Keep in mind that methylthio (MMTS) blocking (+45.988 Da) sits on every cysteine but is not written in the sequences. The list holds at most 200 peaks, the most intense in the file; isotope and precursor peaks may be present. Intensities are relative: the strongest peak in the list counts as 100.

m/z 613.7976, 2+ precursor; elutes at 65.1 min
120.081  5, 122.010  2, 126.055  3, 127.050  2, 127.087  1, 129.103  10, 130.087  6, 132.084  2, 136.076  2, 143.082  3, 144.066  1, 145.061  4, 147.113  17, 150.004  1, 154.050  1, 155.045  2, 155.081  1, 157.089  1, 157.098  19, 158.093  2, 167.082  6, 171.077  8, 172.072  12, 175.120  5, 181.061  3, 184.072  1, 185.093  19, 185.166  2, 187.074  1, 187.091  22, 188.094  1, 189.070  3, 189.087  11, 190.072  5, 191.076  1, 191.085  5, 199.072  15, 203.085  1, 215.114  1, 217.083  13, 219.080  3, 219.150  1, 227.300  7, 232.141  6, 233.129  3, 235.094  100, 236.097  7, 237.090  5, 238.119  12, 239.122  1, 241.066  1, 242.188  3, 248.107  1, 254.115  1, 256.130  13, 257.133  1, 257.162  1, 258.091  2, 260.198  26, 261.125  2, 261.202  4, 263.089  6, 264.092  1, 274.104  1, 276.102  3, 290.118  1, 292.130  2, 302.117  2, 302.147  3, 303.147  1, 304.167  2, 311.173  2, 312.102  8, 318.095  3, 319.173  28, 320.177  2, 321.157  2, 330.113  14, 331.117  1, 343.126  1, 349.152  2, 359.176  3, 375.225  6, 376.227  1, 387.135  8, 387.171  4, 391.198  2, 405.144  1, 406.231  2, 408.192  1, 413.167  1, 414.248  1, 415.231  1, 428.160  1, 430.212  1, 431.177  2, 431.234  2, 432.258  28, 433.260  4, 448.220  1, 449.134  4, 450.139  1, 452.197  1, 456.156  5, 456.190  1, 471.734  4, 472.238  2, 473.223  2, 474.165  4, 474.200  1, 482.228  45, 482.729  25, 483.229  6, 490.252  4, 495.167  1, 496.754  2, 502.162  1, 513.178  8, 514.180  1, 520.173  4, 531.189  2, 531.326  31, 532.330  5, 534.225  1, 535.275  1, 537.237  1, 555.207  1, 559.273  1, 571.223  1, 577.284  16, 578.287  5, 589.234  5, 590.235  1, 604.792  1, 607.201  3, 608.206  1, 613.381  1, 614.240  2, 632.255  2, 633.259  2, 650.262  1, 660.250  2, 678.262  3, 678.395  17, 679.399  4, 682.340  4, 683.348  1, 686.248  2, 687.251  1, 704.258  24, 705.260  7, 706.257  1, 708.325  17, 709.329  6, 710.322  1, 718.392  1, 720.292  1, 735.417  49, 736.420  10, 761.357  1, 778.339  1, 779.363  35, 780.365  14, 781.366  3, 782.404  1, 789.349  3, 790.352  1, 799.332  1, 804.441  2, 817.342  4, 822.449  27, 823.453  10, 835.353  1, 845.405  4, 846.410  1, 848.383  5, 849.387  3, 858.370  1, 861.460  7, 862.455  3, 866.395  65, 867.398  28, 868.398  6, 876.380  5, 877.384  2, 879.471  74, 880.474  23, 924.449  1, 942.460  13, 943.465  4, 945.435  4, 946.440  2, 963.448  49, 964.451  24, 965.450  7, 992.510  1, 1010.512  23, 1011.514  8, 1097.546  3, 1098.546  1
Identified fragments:
| m/z | ion |
|---|---|
| 175.12 | y1 |
| 232.14 | y2 |
| 319.17 | y3 |
| 432.26 | y4 |
| 531.33 | y5 |
| 678.40 | y6 |
| 735.42 | y7 |
| 822.45 | y8 |
| 879.47 | y9 |
| 1010.51 | y10 |
| 1097.55 | y11 |
| 217.08 | b2 |
| 405.14 | b4 |
| 158.09 | y1-NH3 |
| 215.11 | y2-NH3 |
| 302.15 | y3-NH3 |
| 414.25 | y4-H2O |
| 415.23 | y4-NH3 |
| 718.39 | y7-NH3 |
| 804.44 | y8-H2O |
| 861.46 | y9-H2O |
| 431.23 | y9-H2O²⁺ |
| 992.51 | y10-H2O |
| 496.75 | y10-H2O²⁺ |
| 199.07 | b2-H2O |
| 330.11 | b3-H2O |
| 387.14 | b4-H2O |
| 474.17 | b5-H2O |
| 531.19 | b6-H2O |
| 678.26 | b7-H2O |
| 189.09 | a2 |
| 604.79 | precursor-H2O²⁺ |
| 258.09 | int(SMG-H2O) |
| 276.10 | int(SMG) |
| 292.13 | int(SGF) |
| 304.17 | int(GFV) |
| 349.15 | int(GSGF) |
| 391.20 | int(SGFV) |
| 120.08 | imm. F |
| 303.15 | y3-NH3 13C |
| 320.18 | y3 13C |
| 331.12 | b3-H2O 13C |
| 433.26 | y4 13C |
| 532.33 | y5 13C |
| 679.40 | y6 13C |
| 736.42 | y7 13C |
| 823.45 | y8 13C |
| 880.47 | y9 13C |
| 1011.51 | y10 13C |
| 1098.55 | y11 13C |
Leading candidate: ESMGSGFVISGR
Confidence in the match: very strong
Molecular formula: C51H83N15O18S | Backbone bonds with an ion: 11 of 11 | Precursor neutral mass: 1225.581 Da

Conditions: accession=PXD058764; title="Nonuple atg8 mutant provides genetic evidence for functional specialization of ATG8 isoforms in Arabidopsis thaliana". The sample was sourced from Arabidopsis thaliana. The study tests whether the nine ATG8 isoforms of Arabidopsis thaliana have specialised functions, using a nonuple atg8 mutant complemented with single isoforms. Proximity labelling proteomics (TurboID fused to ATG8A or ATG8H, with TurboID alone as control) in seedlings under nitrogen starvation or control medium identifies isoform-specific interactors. Conditions of this sample: strain: Col-0; material: seedlings, 7-day-old; extract: streptavidin pull-down of biotinylated proteins, on-bead trypsin digest. Digestion was done with trypsin. Tandem mass spectra were obtained on Orbitrap Exploris 480 by means of HCD fragmentation.